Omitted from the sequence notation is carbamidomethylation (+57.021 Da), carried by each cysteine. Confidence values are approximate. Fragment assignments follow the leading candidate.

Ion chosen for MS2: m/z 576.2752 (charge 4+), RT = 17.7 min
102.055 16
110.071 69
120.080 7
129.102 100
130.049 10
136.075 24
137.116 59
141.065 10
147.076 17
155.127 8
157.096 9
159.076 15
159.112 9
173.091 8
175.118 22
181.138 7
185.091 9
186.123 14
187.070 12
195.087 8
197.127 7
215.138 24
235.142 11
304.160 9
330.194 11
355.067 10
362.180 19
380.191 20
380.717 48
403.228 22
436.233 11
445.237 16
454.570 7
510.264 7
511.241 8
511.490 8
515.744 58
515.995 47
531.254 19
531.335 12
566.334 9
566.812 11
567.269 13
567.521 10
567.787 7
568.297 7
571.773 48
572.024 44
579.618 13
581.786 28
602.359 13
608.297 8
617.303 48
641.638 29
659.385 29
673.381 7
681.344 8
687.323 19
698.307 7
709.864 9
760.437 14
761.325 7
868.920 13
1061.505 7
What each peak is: [(175.118, "y1+"), (304.160, "y2+"), (403.228, "y3+"), (602.359, "y5+"), (659.385, "y6+"), (330.194, "y6++"), (380.717, "y7++"), (445.237, "y8++"), (581.786, "y11++"), (617.303, "y12++"), (454.570, "y13+++"), (709.864, "y14++"), (868.920, "y18++"), (579.618, "y18+++"), (641.638, "y20+++"), (687.323, "y21+++"), (515.744, "y21++++"), (380.191, "b3+"), (436.233, "y8-H2O++"), (608.297, "y12-H2O++"), (362.180, "b3-H2O+"), (698.307, "b15-H2O++"), (102.055, "a1+"), (215.138, "a2+"), (571.773, "precursor-H2O++++"), (572.024, "precursor-NH3++++"), (141.065, "int(TG-H2O)"), (159.076, "int(TG)"), (173.091, "int(AT)"), (186.123, "int(GK)"), (187.070, "int(GE)"), (195.087, "int(HG)"), (110.071, "Imm-H"), (515.995, "y21++++ M+1")]
Possible sequences:
1. ELHGEGSSSGKATGDETGAKVER | secure, 99%
Calculated mass: 2301.0833 Da
Precursor mass error: -5.0 ppm
Share of listed intensity explained: 64%
Source protein: Small ribosomal subunit protein eS1 (RPS3A, P61247)
Stretches of unproven order: E1-L2, G4-E5, G6-S9, T13-D15, A19-K20

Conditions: The sample is from Homo sapiens. Sample conditions: material: cell lysate; method: SILAC, Q Exactive; silac pair: MCF-10A vs MCF-7. Fragmented by HCD.